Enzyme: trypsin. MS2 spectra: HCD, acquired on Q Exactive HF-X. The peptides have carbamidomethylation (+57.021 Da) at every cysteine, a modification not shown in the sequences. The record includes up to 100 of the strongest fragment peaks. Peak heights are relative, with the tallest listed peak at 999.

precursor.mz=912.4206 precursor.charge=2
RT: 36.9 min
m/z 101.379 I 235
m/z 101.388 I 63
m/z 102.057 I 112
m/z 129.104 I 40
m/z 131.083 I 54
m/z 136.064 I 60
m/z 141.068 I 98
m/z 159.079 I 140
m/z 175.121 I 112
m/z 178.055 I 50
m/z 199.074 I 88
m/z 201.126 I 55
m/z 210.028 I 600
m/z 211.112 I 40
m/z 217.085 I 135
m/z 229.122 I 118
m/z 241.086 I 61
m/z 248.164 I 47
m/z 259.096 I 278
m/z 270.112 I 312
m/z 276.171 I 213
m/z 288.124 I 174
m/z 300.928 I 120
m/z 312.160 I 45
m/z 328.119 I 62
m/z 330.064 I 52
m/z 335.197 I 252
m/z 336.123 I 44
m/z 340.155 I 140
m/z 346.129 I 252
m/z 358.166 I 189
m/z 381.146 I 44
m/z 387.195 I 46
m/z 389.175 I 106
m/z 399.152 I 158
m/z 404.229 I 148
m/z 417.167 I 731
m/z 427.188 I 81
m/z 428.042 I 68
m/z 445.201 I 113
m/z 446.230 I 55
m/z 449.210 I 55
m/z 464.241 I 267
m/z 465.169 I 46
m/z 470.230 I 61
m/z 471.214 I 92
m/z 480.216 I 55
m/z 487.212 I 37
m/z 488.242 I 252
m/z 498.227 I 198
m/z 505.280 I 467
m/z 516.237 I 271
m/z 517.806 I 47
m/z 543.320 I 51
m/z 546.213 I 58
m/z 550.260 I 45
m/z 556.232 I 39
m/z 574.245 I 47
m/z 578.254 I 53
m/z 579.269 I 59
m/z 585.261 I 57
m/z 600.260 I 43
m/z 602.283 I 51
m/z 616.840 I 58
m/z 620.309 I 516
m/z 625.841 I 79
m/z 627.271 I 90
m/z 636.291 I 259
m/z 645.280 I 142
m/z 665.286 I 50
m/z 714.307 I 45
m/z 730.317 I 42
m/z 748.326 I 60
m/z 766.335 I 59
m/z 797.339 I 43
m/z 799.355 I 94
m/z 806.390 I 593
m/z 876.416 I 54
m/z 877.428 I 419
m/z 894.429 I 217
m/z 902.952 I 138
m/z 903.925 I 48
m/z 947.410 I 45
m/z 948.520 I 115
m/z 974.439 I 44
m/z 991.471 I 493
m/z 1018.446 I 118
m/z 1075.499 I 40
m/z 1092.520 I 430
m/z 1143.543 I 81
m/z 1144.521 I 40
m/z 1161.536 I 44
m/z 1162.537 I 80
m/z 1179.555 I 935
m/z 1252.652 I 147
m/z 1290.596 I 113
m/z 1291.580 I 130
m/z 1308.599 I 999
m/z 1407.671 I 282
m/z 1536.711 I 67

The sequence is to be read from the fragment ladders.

In neutral form, the 2+ precursor at m/z 912.4206 has a mass of 1822.827 Da.

y series | from C-terminus | start H2O + H+ (19.018):
y1 175.121: +156.103 = R
y2 276.171: +101.050 = T
y3 404.229: +128.058 = Q
y4 505.280: +101.051 = T
y5 620.309: +115.029 = D
y6 806.390: +186.081 = W
y7 877.428: +71.038 = A
y8 991.471: +114.043 = N
y9 1092.520: +101.049 = T
y10 1179.555: +87.035 = S
y11 1308.599: +129.044 = E
y12 1407.671: +99.072 = V
y13 1536.711: +129.040 = E
Final y -> MH+: 287.12 = a gap that could be M + R, or T + W

With a proton (1.007) as the starting point, the b ladder from the N-terminus reads:
b2 159.079: +158.072 = a gap that could be A + S, or G + T
b3 288.124: +129.045 = E
b4 417.167: +129.043 = E
b5 516.237: +99.070 = V
b6 645.280: +129.043 = E
b ion 947.410: +302.130 = a stretch of undetermined residues
b ion 1018.446: +71.036 = A

The steps fix <158.072>EEVESTNAWDTQTR, where a mass stands for residues that they leave open.

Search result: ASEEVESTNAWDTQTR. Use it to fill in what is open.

- AS: calculated 158.069, observed 158.072
Whole peptide: calculated 1822.797 Da, measured 1822.827.

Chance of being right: 99%
Marked peaks: 102.06 = immonium E; 131.08 = a2+; 141.07 = b2-H2O+; 159.08 = b2+; 175.12 = y1+; 199.07 = SE-H2O internal; 201.13 = EV-CO internal; 211.11 = EV-H2O internal; 217.09 = SE internal; 229.12 = EV internal; 241.09 = EE-H2O internal; 259.10 = EE internal; 270.11 = b3-H2O+; 276.17 = y2+; 288.12 = b3+; 328.12 = SEE-H2O internal; 340.16 = EEV-H2O internal; 346.13 = SEE internal; 358.17 = EEV internal; 399.15 = b4-H2O+; 404.23 = y3+; 417.17 = b4+; 445.20 = SEEV internal; 487.21 = EEVE internal; 488.24 = a5+; 498.23 = b5-H2O+; 505.28 = y4+; 516.24 = b5+; 620.31 = y5+; 627.27 = b6-H2O+; 645.28 = b6+; 714.31 = b7-H2O+; 806.39 = y6+; 877.43 = y7+; 947.41 = b9+; 974.44 = y8-NH3+; 991.47 = y8+; 1018.45 = b10+; 1075.50 = y9-NH3+; 1092.52 = y9+; 1161.54 = y10-H2O+; 1162.54 = y10-NH3+; 1179.56 = y10+; 1290.60 = y11-H2O+; 1291.58 = y11-NH3+; 1308.60 = y11+; 1407.67 = y12+; 1536.71 = y13+